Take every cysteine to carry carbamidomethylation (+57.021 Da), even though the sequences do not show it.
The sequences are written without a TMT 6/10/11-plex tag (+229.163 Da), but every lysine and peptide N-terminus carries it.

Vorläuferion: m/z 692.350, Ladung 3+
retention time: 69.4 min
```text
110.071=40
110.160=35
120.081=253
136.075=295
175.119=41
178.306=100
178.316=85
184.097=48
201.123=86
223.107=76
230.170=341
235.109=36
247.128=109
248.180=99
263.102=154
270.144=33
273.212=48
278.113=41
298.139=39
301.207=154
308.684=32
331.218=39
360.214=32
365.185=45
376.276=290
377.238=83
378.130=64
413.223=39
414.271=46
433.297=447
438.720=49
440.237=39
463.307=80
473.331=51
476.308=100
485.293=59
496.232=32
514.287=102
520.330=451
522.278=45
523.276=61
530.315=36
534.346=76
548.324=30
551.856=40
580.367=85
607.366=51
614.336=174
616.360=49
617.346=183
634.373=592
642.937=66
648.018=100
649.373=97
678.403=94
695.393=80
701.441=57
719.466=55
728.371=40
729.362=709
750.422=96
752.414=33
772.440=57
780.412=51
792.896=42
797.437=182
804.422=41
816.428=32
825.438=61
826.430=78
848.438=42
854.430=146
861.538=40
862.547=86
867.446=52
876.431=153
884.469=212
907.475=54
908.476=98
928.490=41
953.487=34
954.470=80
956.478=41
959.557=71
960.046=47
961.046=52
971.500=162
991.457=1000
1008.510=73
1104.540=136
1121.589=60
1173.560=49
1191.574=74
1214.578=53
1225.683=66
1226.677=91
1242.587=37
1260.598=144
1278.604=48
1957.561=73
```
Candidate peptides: {"APSEDFDLSSYNSGK": 0.99}
Chemical formula: C85[13C]8H141N19[15N]2O32
Theoretical neutral mass: 2074.0261 Da
Bonds covered: 13 of 14
Peak assignments: immonium F 120.081, immonium Y 136.075, internal LS 201.123, intact tag 230.170, internal DF-CO 235.109, internal DF 263.102, a1+ 273.212, internal YN 278.113, b1+ 301.207, y4-H2O++ 308.684, y1+ 376.276, internal DFD 378.130, y2+ 433.297, b3+ 485.293, y3+ 520.330, b4+ 614.336, y4-H2O+ 616.360, y4-NH3+ 617.346, y4+ 634.373, b5+ 729.362, y5-NH3+ 780.412, y5+ 797.437, a6+ 848.438, y6-NH3+ 867.446, b6+ 876.431, y6+ 884.469, y7-H2O+ 953.487, y7-NH3+ 954.470, y7+ 971.500, b7+ 991.457, b8+ 1104.540, b9-H2O+ 1173.560, b9+ 1191.574, b10-H2O+ 1260.598, b10+ 1278.604

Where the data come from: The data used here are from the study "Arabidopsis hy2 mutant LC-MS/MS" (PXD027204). Derived from Arabidopsis thaliana. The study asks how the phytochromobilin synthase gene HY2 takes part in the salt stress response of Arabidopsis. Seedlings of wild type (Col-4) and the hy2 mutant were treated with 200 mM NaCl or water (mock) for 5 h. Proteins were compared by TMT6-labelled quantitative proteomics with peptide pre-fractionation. Sample details: strain: Col-4; material: seedlings; genotype: wild type; medium: half-strength Murashige and Skoog, 1% sucrose, agar; fraction: 5. Digest: trypsin. Recorded with HCD fragmentation (instrument: Orbitrap Fusion Lumos).